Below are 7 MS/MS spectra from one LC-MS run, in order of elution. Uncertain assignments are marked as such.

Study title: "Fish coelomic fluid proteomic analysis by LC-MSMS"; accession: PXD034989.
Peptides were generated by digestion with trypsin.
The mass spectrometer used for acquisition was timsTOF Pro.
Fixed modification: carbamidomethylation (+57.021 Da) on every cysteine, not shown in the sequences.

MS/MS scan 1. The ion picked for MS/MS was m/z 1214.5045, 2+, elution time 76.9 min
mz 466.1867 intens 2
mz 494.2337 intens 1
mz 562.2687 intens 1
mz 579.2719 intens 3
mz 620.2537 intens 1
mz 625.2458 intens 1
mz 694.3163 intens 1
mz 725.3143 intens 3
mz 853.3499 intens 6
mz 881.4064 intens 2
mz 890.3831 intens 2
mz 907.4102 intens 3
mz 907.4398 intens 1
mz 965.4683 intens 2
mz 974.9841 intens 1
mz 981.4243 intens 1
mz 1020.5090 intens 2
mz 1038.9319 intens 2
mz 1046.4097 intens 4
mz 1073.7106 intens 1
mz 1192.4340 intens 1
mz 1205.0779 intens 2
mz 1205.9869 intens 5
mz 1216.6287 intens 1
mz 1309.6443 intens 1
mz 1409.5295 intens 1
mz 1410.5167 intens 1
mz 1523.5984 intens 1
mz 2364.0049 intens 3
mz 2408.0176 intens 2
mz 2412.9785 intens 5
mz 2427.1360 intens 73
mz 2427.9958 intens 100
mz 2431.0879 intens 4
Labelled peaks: 494.2337 y4, 1192.4340 y10, 1038.9319 y18^2, 466.1867 b4, 579.2719 b5 +L, 907.4102 b8 +NDV, 890.3831 b8-17, 1205.9869 precursor-17^2, 2427.9958 precursor
Rank 1: TSYNLNDVLSEM[Oxidation]GM[Oxidation]TDMFGDR
Estimated confidence: outside chance
Lower-ranked matches: TSYNLNDVLSEM[Oxidation]GMTDM[Oxidation]FGDR - outside chance; TSYNLNDVLSEMGM[Oxidation]TDM[Oxidation]FGDR - outside chance

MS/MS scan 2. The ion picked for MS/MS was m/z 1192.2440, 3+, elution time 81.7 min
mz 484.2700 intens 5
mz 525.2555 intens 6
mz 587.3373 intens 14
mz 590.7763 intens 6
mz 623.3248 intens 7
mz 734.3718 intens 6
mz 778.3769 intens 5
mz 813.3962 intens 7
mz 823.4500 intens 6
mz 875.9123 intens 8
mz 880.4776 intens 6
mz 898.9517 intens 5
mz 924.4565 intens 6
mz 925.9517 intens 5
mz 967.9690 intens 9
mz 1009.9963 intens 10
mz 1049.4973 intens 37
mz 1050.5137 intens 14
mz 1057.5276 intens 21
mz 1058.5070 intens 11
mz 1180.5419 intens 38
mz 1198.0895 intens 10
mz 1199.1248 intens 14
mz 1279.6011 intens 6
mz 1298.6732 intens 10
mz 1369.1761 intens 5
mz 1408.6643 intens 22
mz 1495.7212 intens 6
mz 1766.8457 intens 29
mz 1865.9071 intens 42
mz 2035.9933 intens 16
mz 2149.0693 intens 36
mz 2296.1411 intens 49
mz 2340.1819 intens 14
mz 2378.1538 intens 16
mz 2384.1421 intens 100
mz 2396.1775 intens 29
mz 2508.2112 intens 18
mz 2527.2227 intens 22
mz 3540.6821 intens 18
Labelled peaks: 587.3373 y5, 734.3718 y6 +M[Oxidation], 1049.4973 y9 +PMS, 525.2555 y9^2, 1180.5419 y10 +M, 590.7763 y10^2, 1279.6011 y11 +V, 1408.6643 y12 +E, 1766.8457 b18, 1865.9071 b19 +V, 2296.1411 b23, 1198.0895 b24^2 +V, 924.4565 b19-18^2, 967.9690 b20-18^2, 2035.9933 b21-18, 2149.0693 b22-18, 2378.1538 b24-17, 2508.2112 b25-18, 1369.1761 b27-17^2
Rank 1: VSHQAVLSVDETGTEAAAVSTIEVMPMSM[Oxidation]PETIK
Estimated confidence: uncertain
Lower-ranked matches: none close

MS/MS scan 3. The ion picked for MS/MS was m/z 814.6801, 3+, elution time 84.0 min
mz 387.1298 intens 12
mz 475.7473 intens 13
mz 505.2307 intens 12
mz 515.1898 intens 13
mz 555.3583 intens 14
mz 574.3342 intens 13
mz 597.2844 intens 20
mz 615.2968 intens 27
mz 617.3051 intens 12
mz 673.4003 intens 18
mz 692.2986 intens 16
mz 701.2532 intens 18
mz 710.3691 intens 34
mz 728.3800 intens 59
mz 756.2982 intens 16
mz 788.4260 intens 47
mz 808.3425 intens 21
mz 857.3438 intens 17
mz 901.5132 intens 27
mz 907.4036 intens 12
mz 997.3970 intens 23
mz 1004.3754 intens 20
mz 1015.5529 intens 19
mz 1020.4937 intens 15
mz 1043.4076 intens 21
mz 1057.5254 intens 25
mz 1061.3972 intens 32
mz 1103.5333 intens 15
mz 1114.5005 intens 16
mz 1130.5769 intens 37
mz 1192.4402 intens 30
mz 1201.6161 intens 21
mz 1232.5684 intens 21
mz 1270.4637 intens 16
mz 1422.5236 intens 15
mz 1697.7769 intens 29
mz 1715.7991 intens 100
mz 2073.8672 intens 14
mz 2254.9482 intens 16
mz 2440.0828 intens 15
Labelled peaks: 756.2982 y6, 857.3438 y7 +T, 1004.3754 y8 +M[Oxidation], 1061.3972 y9 +G, 1192.4402 y10 +M, 1422.5236 y12 +TE, 808.3425 b7, 907.4036 b8 +V, 1020.4937 b9 +L, 692.2986 y6-64, 997.3970 y9-64, 1103.5333 b10-18, 1232.5684 b11-18
Rank 1: TSYNLNDVLTEMGM[Oxidation]TDM[Oxidation]FGDR
Estimated confidence: probable
Lower-ranked matches: none close
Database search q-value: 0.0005

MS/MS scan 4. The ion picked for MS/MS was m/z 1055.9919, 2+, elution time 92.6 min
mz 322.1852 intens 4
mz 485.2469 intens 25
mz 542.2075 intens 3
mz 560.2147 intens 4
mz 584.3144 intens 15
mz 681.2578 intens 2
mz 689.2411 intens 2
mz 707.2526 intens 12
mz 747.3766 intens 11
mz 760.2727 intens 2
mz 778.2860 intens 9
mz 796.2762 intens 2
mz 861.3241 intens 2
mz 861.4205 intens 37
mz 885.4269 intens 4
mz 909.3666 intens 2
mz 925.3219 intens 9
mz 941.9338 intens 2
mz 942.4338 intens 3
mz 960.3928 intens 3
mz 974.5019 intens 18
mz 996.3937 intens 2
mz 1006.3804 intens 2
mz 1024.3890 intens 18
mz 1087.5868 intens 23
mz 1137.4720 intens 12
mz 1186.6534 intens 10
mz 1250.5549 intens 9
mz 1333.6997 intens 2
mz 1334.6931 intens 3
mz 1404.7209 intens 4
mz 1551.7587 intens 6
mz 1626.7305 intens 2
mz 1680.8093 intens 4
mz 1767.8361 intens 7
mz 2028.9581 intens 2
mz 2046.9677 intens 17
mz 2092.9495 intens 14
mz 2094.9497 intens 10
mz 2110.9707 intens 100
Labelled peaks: 322.1852 y2 +FR, 485.2469 y3 +Y, 584.3144 y4 +V, 747.3766 y5 +Y, 861.4205 y6 +N, 974.5019 y7 +I, 1087.5868 y8 +L, 1186.6534 y9 +V, 1333.6997 y10 +M[Oxidation], 1404.7209 y11 +A, 1551.7587 y12 +M[Oxidation], 1680.8093 y13 +E, 1767.8361 y14 +S, 941.9338 y15^2 +D, 560.2147 b5, 707.2526 b6 +M[Oxidation], 778.2860 b7 +A, 925.3219 b8 +M[Oxidation], 1024.3890 b9 +V, 1137.4720 b10 +L, 1250.5549 b11 +I, 1626.7305 b14 +NYV, 542.2075 b5-18, 689.2411 b6-18, 760.2727 b7-18, 861.3241 b8-64, 960.3928 b9-64, 1006.3804 b9-18, 996.3937 a9, 2110.9707 precursor, 942.4338 y15^2 iso1, 1334.6931 y10 iso1
Rank 1: DLDSEM[Oxidation]AM[Oxidation]VLINYVYFR
Estimated confidence: secure
Lower-ranked matches: none close
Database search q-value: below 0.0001

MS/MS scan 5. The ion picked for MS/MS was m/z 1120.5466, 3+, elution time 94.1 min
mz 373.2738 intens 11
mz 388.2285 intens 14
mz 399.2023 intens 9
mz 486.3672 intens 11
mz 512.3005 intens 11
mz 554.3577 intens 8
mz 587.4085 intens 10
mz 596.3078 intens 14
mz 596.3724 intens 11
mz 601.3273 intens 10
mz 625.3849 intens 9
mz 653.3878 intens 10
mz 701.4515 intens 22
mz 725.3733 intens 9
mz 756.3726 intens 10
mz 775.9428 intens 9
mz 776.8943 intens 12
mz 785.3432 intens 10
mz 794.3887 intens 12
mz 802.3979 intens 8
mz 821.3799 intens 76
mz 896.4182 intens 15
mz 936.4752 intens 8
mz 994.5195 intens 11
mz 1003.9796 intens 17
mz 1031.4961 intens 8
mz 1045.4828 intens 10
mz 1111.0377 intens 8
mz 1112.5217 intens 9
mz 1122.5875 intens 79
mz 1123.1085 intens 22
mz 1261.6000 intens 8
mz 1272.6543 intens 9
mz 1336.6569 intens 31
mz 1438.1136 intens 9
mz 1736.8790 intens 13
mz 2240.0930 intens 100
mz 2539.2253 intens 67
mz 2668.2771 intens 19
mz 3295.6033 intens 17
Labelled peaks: 373.2738 y3 +LLK, 486.3672 y4 +I, 587.4085 y5 +T, 701.4515 y6 +N, 1336.6569 y11, 725.3733 y12^2 +L, 1736.8790 y15 +SVT, 2539.2253 y22, 2668.2771 y23 +E, 821.3799 b7, 1272.6543 y11-64, 1261.6000 y22-17^2
Rank 1: FCASLLEPSQTLEM[Oxidation]SVTLM[Oxidation]CQEANTILLK
Estimated confidence: probable
Lower-ranked matches: none close
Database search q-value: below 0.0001

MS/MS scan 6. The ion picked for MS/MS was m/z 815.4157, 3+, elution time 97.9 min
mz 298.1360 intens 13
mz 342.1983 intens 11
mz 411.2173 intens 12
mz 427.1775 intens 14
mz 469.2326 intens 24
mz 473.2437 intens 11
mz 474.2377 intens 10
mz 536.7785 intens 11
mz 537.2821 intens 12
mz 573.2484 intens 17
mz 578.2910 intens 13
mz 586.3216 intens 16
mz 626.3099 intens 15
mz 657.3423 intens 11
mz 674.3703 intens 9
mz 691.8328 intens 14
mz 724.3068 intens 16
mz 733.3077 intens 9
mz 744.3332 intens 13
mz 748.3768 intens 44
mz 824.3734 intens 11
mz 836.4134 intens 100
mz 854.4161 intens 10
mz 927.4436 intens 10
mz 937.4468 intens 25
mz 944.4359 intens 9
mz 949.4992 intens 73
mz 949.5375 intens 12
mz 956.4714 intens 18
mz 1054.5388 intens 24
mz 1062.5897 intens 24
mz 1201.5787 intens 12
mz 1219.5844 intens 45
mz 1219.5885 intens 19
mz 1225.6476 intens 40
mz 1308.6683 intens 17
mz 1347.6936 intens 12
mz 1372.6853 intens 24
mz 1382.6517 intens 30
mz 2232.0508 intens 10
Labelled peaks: 473.2437 y3 +YYK, 586.3216 y4 +I, 836.4134 y6 +SY, 949.4992 y7 +I, 1062.5897 y8 +L, 1225.6476 y9 +Y, 1372.6853 y10 +M[Oxidation], 2232.0508 y18, 342.1983 b3 +LVE, 657.3423 b6 +SLD, 1219.5885 b11, 1382.6517 b12 +Y, 411.2173 b4-18, 854.4161 b8-18, 956.4714 b9-17, 1054.5388 b10-18, 1201.5787 b11-18
Rank 1: LVESLDQSTVM[Oxidation]YLISYIYYK
Estimated confidence: secure
Lower-ranked matches: none close
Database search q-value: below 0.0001

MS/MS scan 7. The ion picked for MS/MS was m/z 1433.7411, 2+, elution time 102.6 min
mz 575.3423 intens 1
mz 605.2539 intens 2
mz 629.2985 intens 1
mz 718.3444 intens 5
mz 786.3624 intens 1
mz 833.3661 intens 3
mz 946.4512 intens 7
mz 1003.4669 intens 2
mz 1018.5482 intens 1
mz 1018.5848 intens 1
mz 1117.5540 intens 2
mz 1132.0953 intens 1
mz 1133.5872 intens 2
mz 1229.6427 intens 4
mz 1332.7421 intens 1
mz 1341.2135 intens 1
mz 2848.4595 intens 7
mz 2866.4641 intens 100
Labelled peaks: 575.3423 y5, 1018.5482 y9, 605.2539 b6, 718.3444 b7 +L, 833.3661 b8 +D, 946.4512 b9 +I, 1003.4669 b10 +G, 1229.6427 b12 +LL, 2866.4641 precursor
Rank 1: DASMSILDIGLLTGFTVNTNDLDLLSK
Estimated confidence: probable
Lower-ranked matches: none close
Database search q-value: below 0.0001